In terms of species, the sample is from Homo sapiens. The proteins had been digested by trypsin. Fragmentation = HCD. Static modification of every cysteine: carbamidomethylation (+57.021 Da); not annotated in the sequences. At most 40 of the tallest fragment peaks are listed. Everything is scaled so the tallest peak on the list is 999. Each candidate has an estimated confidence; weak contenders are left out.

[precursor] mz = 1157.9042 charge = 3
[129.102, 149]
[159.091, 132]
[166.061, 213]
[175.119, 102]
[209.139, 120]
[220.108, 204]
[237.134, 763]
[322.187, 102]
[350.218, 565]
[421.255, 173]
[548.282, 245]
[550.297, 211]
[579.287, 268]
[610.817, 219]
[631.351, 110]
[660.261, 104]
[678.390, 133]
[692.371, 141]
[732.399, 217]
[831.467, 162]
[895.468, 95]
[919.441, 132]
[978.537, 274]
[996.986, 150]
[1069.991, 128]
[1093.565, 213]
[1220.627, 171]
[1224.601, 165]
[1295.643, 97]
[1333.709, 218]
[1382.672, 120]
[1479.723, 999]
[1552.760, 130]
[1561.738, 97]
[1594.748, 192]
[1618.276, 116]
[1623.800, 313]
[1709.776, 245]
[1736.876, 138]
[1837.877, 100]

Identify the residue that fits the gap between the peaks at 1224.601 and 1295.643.
The residue mass of alanine (A) is 71.037, which matches the gap of 71.042.

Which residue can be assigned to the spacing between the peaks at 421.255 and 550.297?
The gap equals 129.042 and corresponds to glutamate (E), which has a residue mass of 129.043.

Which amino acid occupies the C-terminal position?
It is arginine (R).

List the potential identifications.
VHLAEKGDGAELIWDKDDPSAMDFVTSAANLR
P(correct): 99%

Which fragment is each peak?
immonium W 159.091
y1 175.119
a2 209.139
b2 237.134
int. HLA 322.187
b3 350.218
b4 421.255
b5 550.297
b12++ 610.817
y6 631.351
b6 678.390
y7 732.399
y8 831.467
y17++ 919.441
y9 978.537
b18++ 996.986
y19++ 1069.991
y10 1093.565
b12 1220.627
y11 1224.601
y12 1295.643
b13 1333.709
y13 1382.672
y14 1479.723
y29++ 1561.738
y15 1594.748
y30++ 1618.276
y16 1709.776
y17 1837.877

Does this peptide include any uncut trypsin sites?
After K6 and K16; 2 in total.

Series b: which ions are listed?
b2, b3, b4, b5, b6, b12, b13 and b18.